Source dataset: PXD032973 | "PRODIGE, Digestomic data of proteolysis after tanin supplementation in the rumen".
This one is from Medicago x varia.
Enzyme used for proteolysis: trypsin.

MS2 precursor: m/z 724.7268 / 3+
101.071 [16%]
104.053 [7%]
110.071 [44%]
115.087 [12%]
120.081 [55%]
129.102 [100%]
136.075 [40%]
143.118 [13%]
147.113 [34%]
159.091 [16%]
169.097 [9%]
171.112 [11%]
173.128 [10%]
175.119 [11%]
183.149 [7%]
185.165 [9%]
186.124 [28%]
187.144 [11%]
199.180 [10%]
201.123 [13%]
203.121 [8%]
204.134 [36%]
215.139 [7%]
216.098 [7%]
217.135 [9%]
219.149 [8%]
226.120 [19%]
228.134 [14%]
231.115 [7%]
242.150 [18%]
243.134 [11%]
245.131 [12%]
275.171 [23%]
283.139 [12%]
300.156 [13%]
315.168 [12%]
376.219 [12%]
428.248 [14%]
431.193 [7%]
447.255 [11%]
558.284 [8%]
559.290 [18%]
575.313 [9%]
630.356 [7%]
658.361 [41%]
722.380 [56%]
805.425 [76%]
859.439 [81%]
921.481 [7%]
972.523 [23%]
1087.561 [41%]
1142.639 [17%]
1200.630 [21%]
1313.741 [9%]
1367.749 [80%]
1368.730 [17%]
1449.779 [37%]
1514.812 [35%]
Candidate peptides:
#1 KGELMVFPQGLLHFQATAGK | 99%
Molecular formula: C100H158N26O26S
Theoretical neutral mass: 2171.1561 Da
Share of listed intensity explained: 80%
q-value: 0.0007
Source protein: Germin-like protein (11429465, G7L6U5)
Measured neutral mass: 2171.159 Da
Stretches of unproven order: K1-G2, P8-Q9
Assignments: y1 147.113; y2 204.134; y3 275.171; y4 376.219; y5 447.255; y6 575.313; y7 722.380; y8 859.439; y9 972.523; y11 1142.639; y13 1367.749; y14 1514.812; b2 186.124; b3 315.168; b4 428.248; b5 559.290; b6 658.361; b7 805.425; b10 1087.561; b11 1200.630; b12 1313.741; y1-H2O 129.102; y6-NH3 558.284; b2-NH3 169.097; internal-GL-CO 143.118; internal-GL 171.112; internal-MV-CO 203.121; internal-EL-CO 215.139; internal-LM-CO 217.135; internal-PQ 226.120; internal-MV 231.115; internal-EL 243.134; internal-LM 245.131; internal-PQG 283.139; internal-GEL 300.156; internal-GELM 431.193; imm(Q) 101.071; imm(M) 104.053; imm(H) 110.071; imm(F) 120.081